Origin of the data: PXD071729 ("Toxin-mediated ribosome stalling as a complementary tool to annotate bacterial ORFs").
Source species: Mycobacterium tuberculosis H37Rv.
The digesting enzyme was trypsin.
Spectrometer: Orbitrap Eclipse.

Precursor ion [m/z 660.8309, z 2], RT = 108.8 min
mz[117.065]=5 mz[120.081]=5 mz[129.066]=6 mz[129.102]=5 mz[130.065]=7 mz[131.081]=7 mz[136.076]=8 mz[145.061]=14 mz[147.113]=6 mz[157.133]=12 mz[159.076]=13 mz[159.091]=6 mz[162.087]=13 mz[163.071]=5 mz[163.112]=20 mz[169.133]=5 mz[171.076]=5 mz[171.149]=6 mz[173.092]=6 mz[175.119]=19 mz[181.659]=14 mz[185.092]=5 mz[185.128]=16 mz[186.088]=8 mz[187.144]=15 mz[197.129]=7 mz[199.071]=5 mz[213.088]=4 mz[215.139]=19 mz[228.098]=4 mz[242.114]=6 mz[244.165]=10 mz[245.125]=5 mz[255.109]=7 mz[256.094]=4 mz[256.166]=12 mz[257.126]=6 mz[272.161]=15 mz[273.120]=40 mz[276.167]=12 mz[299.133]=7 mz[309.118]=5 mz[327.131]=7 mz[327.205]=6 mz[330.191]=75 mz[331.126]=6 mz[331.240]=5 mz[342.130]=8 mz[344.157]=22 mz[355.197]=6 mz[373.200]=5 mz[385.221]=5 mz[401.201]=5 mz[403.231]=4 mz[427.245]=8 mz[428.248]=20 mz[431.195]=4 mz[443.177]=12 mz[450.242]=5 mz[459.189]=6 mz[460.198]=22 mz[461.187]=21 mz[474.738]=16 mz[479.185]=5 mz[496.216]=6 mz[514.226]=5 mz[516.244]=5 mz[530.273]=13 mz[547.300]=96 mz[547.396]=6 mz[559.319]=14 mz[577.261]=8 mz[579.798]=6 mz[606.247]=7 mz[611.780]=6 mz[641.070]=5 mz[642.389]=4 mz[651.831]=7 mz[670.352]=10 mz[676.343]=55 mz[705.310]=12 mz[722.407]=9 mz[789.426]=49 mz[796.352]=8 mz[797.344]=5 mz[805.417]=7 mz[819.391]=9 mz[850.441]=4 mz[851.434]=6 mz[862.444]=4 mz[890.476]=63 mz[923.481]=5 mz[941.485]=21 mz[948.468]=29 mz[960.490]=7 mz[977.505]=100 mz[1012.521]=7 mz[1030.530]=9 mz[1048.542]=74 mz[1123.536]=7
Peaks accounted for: [(117.065, "a2"), (120.081, "immonium F"), (131.081, "int AS-CO"), (145.061, "b2"), (159.076, "int AS"), (175.119, "y1"), (186.088, "int GQ"), (187.144, "int TI-CO"), (197.129, "int TI-H2O"), (215.139, "int TI"), (245.125, "a3"), (255.109, "b3-H2O"), (256.094, "b3-NH3"), (257.126, "int GQA"), (273.120, "b3"), (327.131, "b4-NH3"), (344.157, "b4"), (450.242, "y3"), (514.226, "b6-H2O"), (530.273, "y4-NH3"), (547.300, "y4"), (579.798, "y10-H2O 2+"), (651.831, "prec-H2O 2+"), (676.343, "y5"), (789.426, "y6"), (890.476, "y7"), (977.505, "y8"), (1030.530, "y9-H2O"), (1048.542, "y9")]
Top candidate: SGQASTIEPFQR (confidence 99%)
Mods: none
Chemical formula: C56H89N17O20
Precursor mass error: +0.2 ppm
Intensity explained: 50%
Protein match: Probable chromosome partitioning protein ParA (parA, Q1LVD4)
Protein positions: 18-29
Taxon: Mycobacterium tuberculosis
Order not shown by the fragments: S1-G2, F10-Q11